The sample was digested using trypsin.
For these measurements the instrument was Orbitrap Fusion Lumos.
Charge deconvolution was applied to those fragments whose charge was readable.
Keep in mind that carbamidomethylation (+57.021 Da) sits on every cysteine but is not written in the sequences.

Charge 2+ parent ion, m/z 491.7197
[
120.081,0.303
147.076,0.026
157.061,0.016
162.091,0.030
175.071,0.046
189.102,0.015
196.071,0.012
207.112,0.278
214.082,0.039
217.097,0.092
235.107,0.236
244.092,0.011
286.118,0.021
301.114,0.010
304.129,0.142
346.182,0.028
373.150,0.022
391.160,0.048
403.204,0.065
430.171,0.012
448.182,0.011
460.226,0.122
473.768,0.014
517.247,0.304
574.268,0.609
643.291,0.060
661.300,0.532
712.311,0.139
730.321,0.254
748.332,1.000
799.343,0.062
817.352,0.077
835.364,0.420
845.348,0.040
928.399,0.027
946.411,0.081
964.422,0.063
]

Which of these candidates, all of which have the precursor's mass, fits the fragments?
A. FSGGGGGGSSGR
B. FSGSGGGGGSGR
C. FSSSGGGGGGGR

C, FSSSGGGGGGGR. Totals of matched b and y ions: 3 for A, 3 for B and 9 for C.

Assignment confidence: confident, 99%
What each peak is: {"120.081": "immonium F", "147.076": "internal SS-CO", "157.061": "internal SS-H2O", "175.071": "internal SS", "207.112": "a2+", "217.097": "b2-H2O+", "235.107": "b2+", "304.129": "b3-H2O+", "346.182": "y4+", "391.160": "b4-H2O+", "403.204": "y5+", "448.182": "b5-H2O+", "460.226": "y6+", "517.247": "y7+", "574.268": "y8+", "643.291": "y9-H2O+", "661.300": "y9+", "730.321": "y10-H2O+", "748.332": "y10+", "817.352": "y11-H2O+", "835.364": "y11+"}